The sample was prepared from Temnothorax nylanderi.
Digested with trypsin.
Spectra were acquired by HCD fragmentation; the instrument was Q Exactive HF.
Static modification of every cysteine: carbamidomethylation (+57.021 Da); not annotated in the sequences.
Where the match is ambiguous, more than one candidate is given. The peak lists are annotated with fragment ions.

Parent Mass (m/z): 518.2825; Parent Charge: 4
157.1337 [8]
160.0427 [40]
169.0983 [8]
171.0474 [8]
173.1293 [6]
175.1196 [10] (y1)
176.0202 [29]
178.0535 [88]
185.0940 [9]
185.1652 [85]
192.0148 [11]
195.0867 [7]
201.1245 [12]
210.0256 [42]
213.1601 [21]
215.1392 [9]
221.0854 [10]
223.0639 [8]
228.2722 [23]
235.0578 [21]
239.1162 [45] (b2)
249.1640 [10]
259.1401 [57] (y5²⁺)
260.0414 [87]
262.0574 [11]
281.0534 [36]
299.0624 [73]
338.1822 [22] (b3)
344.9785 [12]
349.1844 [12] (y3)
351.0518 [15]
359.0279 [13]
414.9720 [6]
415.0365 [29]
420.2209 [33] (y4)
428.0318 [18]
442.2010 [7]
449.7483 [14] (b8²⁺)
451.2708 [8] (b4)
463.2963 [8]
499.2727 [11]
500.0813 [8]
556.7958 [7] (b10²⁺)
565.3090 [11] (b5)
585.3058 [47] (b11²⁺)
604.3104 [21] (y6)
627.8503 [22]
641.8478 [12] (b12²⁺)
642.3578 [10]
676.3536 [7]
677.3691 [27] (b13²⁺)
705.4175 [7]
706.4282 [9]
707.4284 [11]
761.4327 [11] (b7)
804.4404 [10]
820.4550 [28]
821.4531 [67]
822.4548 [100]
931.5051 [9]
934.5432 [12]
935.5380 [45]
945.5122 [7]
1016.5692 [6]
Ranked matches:
1. THVINPVHVDGIALSPASSR (prob. 99%)
Bond coverage: 15 of 19
Measured neutral mass: 2069.101 Da